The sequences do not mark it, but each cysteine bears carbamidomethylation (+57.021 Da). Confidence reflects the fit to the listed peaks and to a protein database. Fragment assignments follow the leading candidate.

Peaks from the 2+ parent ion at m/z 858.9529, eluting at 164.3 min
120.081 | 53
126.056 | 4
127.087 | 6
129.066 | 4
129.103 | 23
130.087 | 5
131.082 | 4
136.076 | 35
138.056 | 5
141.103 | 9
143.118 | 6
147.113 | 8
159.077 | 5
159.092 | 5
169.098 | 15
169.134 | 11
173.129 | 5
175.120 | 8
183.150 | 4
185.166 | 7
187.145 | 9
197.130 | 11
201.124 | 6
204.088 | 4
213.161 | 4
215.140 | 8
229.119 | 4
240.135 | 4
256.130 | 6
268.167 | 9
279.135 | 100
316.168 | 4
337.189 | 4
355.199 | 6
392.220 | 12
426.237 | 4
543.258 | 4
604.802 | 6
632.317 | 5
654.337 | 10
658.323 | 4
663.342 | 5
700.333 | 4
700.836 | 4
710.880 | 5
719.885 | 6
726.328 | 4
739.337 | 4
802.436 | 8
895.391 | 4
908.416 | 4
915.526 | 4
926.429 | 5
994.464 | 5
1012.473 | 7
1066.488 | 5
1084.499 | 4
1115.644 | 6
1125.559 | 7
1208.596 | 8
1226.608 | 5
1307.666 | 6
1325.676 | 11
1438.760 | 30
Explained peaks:
- y2 +PY, 279.135
- y3 +L, 392.220
- b8, 739.337
- b11 +SSV, 1012.473
- b12 +L, 1125.559
- b13 +T, 1226.608
- b14 +V, 1325.676
- b14^2, 663.342
- b15 +L, 1438.760
- b15^2, 719.885
- b10-H2O, 895.391
- b11-H2O, 994.464
- b13-H2O, 1208.596
- b13-H2O^2, 604.802
- b14-H2O, 1307.666
- b14-H2O^2, 654.337
- b15-H2O^2, 710.880
- internal GT-CO, 131.082
- internal GT, 159.077
- internal TV-CO, 173.129
- internal VL-CO, 185.166
- internal LT-CO, 187.145
- internal LT-H2O, 197.130
- internal TV, 201.124
- internal VL, 213.161
- internal LT, 215.140
- imm(Y), 136.076
ID: GHSGTGIESSVLTVLPY (confidence 90%)
Chemical formula: C76H121N19O26 | Precursor mass error: +10.6 ppm | Backbone bonds with an ion: 6 of 16 | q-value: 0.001 | Protein: TIN-ag-RP (100144548, A0MA79) | Protein positions: 386-402 | Taxon: Bombyx mori | Observed mass: 1715.891 Da | Termini: one end was not made by the enzyme | Residues the ladder does not order: G1-E8, S9-V11, P16-Y17

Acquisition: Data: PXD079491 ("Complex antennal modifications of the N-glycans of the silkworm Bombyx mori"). Sample: Bombyx mori. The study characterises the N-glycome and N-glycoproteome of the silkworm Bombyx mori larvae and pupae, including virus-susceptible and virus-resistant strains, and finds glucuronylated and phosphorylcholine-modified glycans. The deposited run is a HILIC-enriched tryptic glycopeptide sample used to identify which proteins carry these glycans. Experimental condition: extract: HILIC glycopeptide enrichment, trypsin in-solution digest. Proteins were proteolysed with trypsin. Note that the data were acquired on Q Exactive HF with HCD fragmentation.